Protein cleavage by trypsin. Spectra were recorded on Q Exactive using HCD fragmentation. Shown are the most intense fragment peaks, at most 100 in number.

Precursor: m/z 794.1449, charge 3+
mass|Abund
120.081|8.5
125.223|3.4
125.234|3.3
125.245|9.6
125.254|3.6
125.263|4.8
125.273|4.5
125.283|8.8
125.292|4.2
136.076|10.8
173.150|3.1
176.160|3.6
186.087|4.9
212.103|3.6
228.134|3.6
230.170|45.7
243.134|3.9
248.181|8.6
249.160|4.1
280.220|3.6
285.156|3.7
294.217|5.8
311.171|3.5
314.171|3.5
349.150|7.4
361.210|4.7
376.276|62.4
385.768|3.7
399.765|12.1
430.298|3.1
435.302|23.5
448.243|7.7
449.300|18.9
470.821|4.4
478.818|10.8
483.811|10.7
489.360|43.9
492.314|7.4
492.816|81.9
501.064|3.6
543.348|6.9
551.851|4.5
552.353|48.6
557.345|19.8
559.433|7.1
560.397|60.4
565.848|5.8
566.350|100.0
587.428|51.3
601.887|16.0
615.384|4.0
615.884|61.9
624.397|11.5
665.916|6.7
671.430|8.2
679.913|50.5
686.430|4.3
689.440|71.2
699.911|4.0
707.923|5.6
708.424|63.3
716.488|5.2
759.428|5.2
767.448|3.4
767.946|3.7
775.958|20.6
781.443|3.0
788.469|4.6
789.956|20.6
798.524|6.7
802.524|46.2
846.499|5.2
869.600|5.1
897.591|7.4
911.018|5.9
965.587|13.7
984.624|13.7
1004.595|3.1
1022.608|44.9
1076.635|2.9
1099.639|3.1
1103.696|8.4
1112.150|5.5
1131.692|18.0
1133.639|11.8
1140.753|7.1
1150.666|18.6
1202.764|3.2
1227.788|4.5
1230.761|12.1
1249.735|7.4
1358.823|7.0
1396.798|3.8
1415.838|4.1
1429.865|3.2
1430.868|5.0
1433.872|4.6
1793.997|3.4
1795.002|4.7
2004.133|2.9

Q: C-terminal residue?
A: Lysine, K.

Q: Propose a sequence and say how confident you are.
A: [+229.1629]-K[+229.1629]PNVSFVQGYIEALK[+229.1629]
Est. probability: 99%

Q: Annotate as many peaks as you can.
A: 376.28 is y(1), 489.36 is y(2), 560.40 is y(3), 689.44 is y(4), 802.52 is y(5), 965.59 is y(6), 1022.61 is y(7), 1150.67 is y(8), 1249.74 is y(9), 1396.80 is y(10), 1794.00 is y(14), 587.43 is b(1), 294.22 is b(1)++, 798.52 is b(3), 399.77 is b(3)++, 897.59 is b(4), 449.30 is b(4)++, 984.62 is b(5), 492.82 is b(5)++, 1131.69 is b(6), 566.35 is b(6)++, 1230.76 is b(7), 615.88 is b(7)++, 1358.82 is b(8), 679.91 is b(8)++, 1415.84 is b(9), 708.42 is b(9)++, 789.96 is b(10)++, 846.50 is b(11)++, 911.02 is b(12)++, 671.43 is y(4)-H2O, 1004.60 is y(7)-H2O, 1133.64 is y(8)-NH3, 483.81 is b(5)-H2O++, 557.35 is b(6)-H2O++, 699.91 is b(9)-NH3++, 781.44 is b(10)-NH3++, 559.43 is a(1), 869.60 is a(4), 1103.70 is a(6), 1202.76 is a(7), 788.47 is p-NH3+++, 186.09 is int(QG), 212.10 is int(PN), 228.13 is int(VQ), 243.13 is int(IE), 285.16 is int(VQG), 311.17 is int(PNV), 314.17 is int(IEA), 349.15 is int(QGY), 120.08 is Imm-F, 136.08 is Imm-Y, 230.17 is whole tag, 1795.00 is y(14) isotope
Looks chimeric with: [+229.1629]-MSPLTINLIK[+229.1629], charge 2, m/z 794.50; its peaks: 448.24 is b(2), 716.49 is y(4), 759.43 is b(5), 1099.64 is b(8), 1140.75 is y(8), 1227.79 is y(9)